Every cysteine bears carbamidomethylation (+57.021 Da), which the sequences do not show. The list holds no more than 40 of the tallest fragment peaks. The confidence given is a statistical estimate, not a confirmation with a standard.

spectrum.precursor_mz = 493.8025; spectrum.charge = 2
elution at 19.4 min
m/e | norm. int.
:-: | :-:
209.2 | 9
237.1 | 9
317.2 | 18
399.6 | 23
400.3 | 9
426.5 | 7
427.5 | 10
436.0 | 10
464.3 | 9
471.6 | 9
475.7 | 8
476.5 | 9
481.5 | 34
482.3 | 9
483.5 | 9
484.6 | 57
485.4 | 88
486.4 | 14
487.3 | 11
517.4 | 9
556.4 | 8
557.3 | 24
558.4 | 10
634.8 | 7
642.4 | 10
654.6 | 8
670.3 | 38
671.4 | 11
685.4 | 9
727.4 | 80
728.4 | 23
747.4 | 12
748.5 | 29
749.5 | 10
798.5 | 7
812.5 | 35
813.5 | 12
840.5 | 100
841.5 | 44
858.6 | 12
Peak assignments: 840.5 = b(8); 727.4 = b(7); 484.6 = parent-H2O++; 841.5 = b(8) isotope; 670.3 = b(6); 557.3 = b(5); 728.4 = b(7) isotope; 317.2 = y(3); 487.3 = y(5); 671.4 = b(6) isotope; 558.4 = b(5) isotope; 642.4 = a(6)
Best candidate: REITGLGLK (confidence 0.99)
PTMs: none | Formula: C43H79N13O13 | Theoretical neutral mass: 985.5920 Da | Matched intensity: 50% | Protein: Large ribosomal subunit protein bL12 (rplL, P02394) | Position in protein: 76-84 | Species: Bacillus subtilis | Cleavage: one end was not made by the enzyme | Residues the ladder does not order: R1-T4

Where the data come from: The analysed material came from Bacillus subtilis subsp. subtilis str. 168. The sample: strain: 168 trp+; material: cells (intracellular proteins); extract: Lys-C digest; method: LTQ Orbitrap Elite, CID. For these spectra the fragmentation method was CID. The fragment scans are low resolution (about ±0.5 m/z).